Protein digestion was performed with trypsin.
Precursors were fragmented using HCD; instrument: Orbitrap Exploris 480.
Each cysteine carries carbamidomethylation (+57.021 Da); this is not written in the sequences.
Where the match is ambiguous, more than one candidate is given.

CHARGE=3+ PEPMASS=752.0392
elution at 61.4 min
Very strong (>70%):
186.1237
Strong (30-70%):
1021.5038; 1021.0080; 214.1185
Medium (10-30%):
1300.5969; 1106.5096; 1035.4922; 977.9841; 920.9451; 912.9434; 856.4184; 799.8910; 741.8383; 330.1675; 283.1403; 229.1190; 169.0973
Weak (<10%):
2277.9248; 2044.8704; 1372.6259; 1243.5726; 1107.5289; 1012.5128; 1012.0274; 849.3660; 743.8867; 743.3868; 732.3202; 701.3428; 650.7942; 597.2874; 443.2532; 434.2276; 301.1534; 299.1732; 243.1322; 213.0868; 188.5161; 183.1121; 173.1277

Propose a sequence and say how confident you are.
NVSIELVQAGHASVHDYSAEK
Estimated confidence: 99%
Could also be: none

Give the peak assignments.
{"186.12": "a(2)", "1021.50": "y(19)++ 13C", "214.12": "b(2)", "1021.01": "y(19)++", "920.95": "y(17)++", "856.42": "y(16)++", "741.84": "y(14)-NH3++", "1035.49": "y(9)", "283.14": "b(3)-H2O", "799.89": "y(15)++", "1106.51": "y(10)", "330.17": "y(3)-NH3", "1300.60": "y(12)", "849.37": "y(7)", "650.79": "y(12)++", "443.25": "int(SIEL)", "301.15": "b(3)", "299.17": "int(VQA)", "597.29": "y(5)", "243.13": "int(IE)", "434.23": "y(4)", "1243.57": "y(11)"}